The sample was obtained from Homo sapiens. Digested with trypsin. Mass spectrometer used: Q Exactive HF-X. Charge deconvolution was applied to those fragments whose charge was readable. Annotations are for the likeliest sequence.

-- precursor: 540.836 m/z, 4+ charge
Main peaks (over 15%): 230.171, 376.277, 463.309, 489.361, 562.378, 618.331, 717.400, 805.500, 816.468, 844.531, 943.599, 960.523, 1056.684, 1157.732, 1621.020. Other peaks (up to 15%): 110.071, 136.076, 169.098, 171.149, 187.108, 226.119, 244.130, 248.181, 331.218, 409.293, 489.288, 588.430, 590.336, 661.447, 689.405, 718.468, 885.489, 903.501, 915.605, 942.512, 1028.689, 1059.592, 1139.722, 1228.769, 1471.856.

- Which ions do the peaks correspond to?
  whole tag (230.171), y1 (376.277), y2 (489.361), y3 (588.430), b3 (844.531), a4 (915.605), b4 (943.599), a5 (1028.689), b5 (1056.684), b6-18 (1139.722), b6 (1157.732), b7 (1228.769), b9 (1471.856)

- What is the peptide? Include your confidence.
  (tmt)-QK(tmt)EVITAQDTVIK(tmt) (99%)

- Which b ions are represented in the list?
  b3, b4, b5, b6, b7 and b9.

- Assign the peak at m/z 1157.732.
  The peak at m/z 1157.732 is b6: the first 6 residues (QKEVIT), charge 1+.